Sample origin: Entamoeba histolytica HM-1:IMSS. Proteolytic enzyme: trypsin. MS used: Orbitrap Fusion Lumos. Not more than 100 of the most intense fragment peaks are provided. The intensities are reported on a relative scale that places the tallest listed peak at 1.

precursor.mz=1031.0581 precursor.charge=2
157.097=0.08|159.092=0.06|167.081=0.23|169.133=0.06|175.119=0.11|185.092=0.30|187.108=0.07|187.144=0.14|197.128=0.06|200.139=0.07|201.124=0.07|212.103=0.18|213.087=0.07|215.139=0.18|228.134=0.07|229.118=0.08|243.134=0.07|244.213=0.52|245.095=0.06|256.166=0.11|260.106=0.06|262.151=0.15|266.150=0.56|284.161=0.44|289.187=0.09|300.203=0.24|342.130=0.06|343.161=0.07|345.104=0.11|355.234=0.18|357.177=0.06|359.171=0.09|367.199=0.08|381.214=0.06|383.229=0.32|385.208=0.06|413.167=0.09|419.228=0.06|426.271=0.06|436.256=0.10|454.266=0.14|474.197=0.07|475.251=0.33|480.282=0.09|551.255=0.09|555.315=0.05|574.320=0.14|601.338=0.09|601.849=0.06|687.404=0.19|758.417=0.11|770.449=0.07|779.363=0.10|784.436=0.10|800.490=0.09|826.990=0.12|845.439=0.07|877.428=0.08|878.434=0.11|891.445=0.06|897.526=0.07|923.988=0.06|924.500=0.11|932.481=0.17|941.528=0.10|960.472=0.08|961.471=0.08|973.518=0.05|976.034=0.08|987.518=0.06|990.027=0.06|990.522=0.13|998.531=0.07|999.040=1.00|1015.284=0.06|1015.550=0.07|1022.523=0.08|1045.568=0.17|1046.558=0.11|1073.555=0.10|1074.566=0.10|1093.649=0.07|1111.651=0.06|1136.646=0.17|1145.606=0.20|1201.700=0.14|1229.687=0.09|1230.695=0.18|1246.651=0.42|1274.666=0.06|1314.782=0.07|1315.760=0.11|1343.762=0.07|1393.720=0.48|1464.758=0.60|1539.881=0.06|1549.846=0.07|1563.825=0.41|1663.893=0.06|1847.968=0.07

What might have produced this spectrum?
{"ITPSVVAFTDTEILVGEAAK": "99%"}

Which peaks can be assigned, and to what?
| m/z | ion |
|---|---|
| 1464.758 | y14 |
| 266.150 | PSV-H2O internal |
| 1393.720 | y13 |
| 284.161 | PSV internal |
| 1246.651 | y12 |
| 1563.825 | y15 |
| 475.251 | y5 |
| 383.229 | PSVV internal |
| 1145.606 | y11 |
| 687.404 | y7 |
| 215.139 | b2 |
| 454.266 | PSVVA internal |
| 574.320 | y6 |
| 187.144 | a2 |
| 601.338 | PSVVAF internal |
| 480.282 | b5-H2O |
| 800.490 | y8 |
| 289.187 | y3 |
| 201.124 | y2-NH3 |
| 200.139 | y2-H2O |
| 381.214 | b4-H2O |
| 357.177 | VGEA internal |
| 197.128 | b2-H2O |
| 385.208 | TPSV internal |
| 419.228 | VAFT internal |
| 923.988 | y18²⁺ |

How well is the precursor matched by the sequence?
That is an error of -1.2 ppm, since the calculated m/z is 1031.0593.